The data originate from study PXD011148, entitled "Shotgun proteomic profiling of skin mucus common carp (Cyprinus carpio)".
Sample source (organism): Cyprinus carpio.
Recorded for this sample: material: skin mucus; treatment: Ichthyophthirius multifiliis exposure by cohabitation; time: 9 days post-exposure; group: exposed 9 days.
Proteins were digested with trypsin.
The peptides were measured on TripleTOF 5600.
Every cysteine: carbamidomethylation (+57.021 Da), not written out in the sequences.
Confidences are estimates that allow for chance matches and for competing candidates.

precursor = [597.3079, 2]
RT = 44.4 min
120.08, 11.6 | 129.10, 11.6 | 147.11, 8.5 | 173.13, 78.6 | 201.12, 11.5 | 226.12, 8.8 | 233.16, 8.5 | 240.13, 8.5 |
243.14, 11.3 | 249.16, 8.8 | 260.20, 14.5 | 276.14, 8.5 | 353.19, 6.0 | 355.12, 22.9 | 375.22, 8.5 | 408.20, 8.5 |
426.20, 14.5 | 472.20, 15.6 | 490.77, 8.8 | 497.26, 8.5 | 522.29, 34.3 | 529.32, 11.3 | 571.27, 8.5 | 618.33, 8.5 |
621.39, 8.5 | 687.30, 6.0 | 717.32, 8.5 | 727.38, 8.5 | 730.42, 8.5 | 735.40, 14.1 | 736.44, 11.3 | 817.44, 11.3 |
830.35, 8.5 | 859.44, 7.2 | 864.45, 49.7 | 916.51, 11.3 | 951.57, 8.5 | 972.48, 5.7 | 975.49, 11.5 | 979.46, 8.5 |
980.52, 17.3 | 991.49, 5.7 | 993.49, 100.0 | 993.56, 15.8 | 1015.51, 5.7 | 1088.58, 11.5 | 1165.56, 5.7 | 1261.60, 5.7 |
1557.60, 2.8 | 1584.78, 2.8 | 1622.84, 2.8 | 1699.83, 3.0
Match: TVEENVFDLK
Assignment confidence: confident
Alternatives: -
Molecular formula: C53H84N12O19
Monoisotopic mass: 1192.5976 Da
Intensity explained: 53%
Cleavages seen: 7 of 9
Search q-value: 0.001
Ion assignments:
Imm-F 120.08
y1-H2O+ 129.10
y1+ 147.11
a2+ 173.13
b2+ 201.12
y2+ 260.20
y3+ 375.22
internal-VEEN 472.20
y8++ 497.26
y4+ 522.29
y6+ 735.40
y7+ 864.45
y8-H2O+ 975.49
y8+ 993.49